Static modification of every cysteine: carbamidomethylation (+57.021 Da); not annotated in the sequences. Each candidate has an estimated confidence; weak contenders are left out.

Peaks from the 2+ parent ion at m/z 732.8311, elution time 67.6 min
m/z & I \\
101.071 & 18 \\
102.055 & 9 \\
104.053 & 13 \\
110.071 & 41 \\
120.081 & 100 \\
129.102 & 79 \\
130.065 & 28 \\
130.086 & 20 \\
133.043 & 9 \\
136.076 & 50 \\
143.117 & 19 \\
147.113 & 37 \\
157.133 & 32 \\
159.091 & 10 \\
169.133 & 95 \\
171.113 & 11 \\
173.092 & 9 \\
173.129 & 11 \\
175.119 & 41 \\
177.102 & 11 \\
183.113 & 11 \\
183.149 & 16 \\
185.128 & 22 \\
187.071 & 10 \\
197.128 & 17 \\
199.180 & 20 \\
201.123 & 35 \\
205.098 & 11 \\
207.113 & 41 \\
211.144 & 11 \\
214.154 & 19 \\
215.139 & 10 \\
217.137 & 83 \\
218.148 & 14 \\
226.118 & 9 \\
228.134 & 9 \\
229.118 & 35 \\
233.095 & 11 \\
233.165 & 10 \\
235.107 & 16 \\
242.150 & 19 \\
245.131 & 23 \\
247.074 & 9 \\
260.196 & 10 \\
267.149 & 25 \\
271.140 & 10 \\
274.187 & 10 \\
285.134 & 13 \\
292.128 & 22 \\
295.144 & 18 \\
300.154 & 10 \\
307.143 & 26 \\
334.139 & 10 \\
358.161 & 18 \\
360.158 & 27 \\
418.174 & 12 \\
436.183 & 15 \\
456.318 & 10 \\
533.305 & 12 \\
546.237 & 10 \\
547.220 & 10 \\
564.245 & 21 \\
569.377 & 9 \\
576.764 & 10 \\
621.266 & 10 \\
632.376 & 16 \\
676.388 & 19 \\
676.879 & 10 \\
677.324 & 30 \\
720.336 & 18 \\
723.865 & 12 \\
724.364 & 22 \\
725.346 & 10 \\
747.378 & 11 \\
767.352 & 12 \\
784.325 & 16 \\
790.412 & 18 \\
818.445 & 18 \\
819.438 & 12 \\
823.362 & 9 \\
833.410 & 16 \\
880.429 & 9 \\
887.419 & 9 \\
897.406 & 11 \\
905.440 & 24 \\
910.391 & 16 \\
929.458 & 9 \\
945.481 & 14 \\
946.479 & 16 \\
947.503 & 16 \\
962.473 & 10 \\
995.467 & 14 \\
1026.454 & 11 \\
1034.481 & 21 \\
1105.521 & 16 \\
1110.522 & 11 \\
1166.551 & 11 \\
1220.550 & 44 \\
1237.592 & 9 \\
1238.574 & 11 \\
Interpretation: LMDAEDILQECK, 90%
Formula: C60H101N15O23S2
Calculated monoisotopic mass: 1463.6636 Da
Explained intensity: 30%
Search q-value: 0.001
Residues the ladder does not order: L1-M2
Peak annotations: 217.137 a(2) | 129.102 y(1)-H2O | 1220.550 y(10) | 147.113 y(1) | 677.324 y(5) | 360.158 b(3) | 307.143 y(2) | 905.440 y(7) | 245.131 b(2) | 564.245 y(4) | 1034.481 y(8) | 130.086 y(1)-NH3 | 101.071 imm. Q | 790.412 y(6) | 358.161 internal EDI | 1105.521 y(9) | 436.183 y(3) | 104.053 imm. M | 418.174 y(3)-H2O | 547.220 y(4)-NH3 | 546.237 y(4)-H2O | 887.419 y(7)-H2O | 133.043 imm. C(cam) | 102.055 imm. E

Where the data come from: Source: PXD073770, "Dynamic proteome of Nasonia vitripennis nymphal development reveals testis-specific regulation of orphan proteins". The biological source of the sample is Nasonia vitripennis. Digestion: trypsin. The mass spectrometer was Q Exactive HF.